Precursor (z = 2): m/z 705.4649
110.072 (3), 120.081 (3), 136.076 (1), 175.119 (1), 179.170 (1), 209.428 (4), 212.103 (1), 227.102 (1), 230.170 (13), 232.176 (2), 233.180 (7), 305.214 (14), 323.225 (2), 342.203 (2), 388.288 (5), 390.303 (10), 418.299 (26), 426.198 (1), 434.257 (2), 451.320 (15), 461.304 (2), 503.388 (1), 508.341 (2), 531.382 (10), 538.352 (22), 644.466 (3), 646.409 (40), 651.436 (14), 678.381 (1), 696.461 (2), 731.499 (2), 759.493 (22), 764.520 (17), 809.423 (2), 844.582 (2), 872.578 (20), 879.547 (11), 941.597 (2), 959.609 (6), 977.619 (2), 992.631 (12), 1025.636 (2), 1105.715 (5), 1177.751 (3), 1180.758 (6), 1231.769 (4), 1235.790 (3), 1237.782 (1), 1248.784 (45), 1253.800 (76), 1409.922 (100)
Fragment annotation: y1 at 451.320 | y2 at 538.352 | y3 at 651.436 | y4 at 764.520 | y5 at 879.547 | y6 at 992.631 | b1 at 418.299 | b2 at 531.382 | b3 at 646.409 | b4 at 759.493 | b5 at 872.578 | b6 at 959.609 | b6-H2O at 941.597 | a1 at 390.303 | a2 at 503.388 | a4 at 731.499 | a5 at 844.582 | parent-H2O(2+) at 696.461 | parent at 1409.922 | int LDL at 342.203 | tag ion at 305.214
Peptide call: (tmtpro)-LLDLLSK(tmtpro)
Posterior probability: 0.35
Alternative assignments: (tmtpro)-LLDILSK(tmtpro) (confidence 0.30); (tmtpro)-IIDIISK(tmtpro) (confidence 0.30)

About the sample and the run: The sample was sourced from Python bivittatus. Proteolytic enzyme: trypsin. Instrument used: Q Exactive HF-X. Fragment peaks have been charge-reduced to 1+ wherever their charge could be determined.